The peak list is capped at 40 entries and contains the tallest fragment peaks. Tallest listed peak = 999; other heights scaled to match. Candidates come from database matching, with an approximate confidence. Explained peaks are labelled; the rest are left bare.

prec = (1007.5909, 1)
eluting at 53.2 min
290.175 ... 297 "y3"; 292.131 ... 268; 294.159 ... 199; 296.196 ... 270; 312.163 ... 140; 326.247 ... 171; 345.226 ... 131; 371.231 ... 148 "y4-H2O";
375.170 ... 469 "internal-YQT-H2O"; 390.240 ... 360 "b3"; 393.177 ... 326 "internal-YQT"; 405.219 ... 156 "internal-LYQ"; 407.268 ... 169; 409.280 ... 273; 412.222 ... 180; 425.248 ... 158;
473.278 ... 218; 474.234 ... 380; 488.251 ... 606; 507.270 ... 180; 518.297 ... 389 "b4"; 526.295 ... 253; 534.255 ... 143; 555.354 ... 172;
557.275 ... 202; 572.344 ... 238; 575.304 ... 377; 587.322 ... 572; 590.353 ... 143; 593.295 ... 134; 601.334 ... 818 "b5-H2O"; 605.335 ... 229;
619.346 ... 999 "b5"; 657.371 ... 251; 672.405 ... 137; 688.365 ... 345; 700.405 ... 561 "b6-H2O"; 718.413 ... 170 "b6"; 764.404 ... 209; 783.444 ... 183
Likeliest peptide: ILYQTVTGL
Probability correct: 99%
Modifications: none; Calculated monoisotopic mass: 1006.5699 Da; Error: +13.6 ppm; Matched intensity: 40%; Bonds covered: 4 of 8; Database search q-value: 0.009; Taxon: Homo sapiens; Precursor neutral mass: 1006.584 Da; Order not fixed by the main ion series: I1-Y3, T7-L9

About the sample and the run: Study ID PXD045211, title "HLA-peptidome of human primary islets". Biological source: Homo sapiens. Conditions of this sample: material: pancreatic islets; clinical group: non-diabetic donor; treatment: none (untreated); extract: HLA class I-bound peptides (W6/32 immunoprecipitation). Peptides analyzed as is, no protease digest. Instrument of acquisition: timsTOF SCP.